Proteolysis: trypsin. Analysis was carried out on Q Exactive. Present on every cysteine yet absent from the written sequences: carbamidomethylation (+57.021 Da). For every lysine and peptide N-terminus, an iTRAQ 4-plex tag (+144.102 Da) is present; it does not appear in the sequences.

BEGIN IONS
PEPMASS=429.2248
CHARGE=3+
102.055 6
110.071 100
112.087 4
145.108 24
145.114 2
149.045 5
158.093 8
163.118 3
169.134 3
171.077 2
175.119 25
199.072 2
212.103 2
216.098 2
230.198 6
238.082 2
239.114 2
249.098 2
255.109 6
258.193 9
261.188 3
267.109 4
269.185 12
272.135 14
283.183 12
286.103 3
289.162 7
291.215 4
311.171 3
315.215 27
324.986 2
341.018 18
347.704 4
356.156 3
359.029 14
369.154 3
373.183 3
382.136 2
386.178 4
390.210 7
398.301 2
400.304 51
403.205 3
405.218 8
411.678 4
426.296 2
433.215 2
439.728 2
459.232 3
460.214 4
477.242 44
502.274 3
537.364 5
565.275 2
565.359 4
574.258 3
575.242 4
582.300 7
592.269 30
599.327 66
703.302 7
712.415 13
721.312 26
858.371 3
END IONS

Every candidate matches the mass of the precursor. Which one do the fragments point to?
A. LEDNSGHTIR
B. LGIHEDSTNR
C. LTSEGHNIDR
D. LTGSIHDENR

B, sequence LGIHEDSTNR. Count of matched b and y ions: 2 for A, 13 for B, 2 for C and 3 for D.

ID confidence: 99%
Fragment annotation: E immonium at 102.055, H immonium at 110.071, R-NH3 immonium at 112.087, tag ion at 145.108, y1-NH3 at 158.093, y1 at 175.119, TN internal at 216.098, a1 at 230.198, HE-CO internal at 239.114, HE-H2O internal at 249.098, b1 at 258.193, HE internal at 267.109, y2-NH3 at 272.135, b4++ at 283.183, y2 at 289.162, b2 at 315.215, b5++ at 347.704, y3-NH3 at 373.183, HED internal at 382.136, y3 at 390.210, a3 at 400.304, b6++ at 405.218, b7-H2O++ at 439.728, y4-H2O at 459.232, y4-NH3 at 460.214, y4 at 477.242, a4 at 537.364, b4 at 565.359, y5-H2O at 574.258, y5-NH3 at 575.242, y5 at 592.269, y6-H2O at 703.302, y6 at 721.312, y7 at 858.371